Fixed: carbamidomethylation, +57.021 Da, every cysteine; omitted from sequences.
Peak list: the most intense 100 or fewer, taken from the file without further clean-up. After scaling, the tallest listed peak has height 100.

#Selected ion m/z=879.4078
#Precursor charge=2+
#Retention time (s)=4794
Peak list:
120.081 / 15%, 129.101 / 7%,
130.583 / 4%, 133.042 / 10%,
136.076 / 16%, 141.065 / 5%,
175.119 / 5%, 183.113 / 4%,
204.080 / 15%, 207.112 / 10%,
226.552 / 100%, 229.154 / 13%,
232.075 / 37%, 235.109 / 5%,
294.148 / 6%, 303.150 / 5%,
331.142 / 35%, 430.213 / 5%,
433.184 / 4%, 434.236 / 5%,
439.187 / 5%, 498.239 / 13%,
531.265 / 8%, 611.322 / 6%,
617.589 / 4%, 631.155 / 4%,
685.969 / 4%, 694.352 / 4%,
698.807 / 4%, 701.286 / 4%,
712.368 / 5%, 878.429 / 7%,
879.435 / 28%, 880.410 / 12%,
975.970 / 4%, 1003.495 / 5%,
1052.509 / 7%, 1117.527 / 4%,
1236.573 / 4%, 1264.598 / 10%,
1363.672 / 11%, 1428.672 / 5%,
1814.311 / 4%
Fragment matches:
ion	m/z
y2+ +M[Oxidation]K	294.148
y4+ +GF	498.239
y5+ +I	611.322
y6+ +T	712.368
y9+ +GPW	1052.509
b2+ +CA	232.075
b3+ +V	331.142
b4+ +V	430.213
y1-H2O+	129.101
y4-CH4SO+	434.236
y6-H2O+	694.352
y11-CH4SO+	1264.598
y12-CH4SO+	1363.672
a1+	133.042
a2+	204.080
a3+	303.150
immonium F	120.081
Call: CAVVM[Oxidation]EGPWTIGFM[Oxidation]K (very strong, 99%)
Calculated mass: 1756.7987 Da; Mass error: +1.4 ppm; Share of listed intensity explained: 42%; Cleavages seen: 8 of 14; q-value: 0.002; From protein: ABC transporter substrate-binding protein (CBS1_05495, A0ABX5QRX1); Neutral mass: 1756.801 Da

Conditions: The analysed material came from Fervidobacterium changbaicum. Conditions of this sample: strain: CBS-1; genome: CP026721. enzyme=trypsin. Note that the instrument was Orbitrap Exploris 480.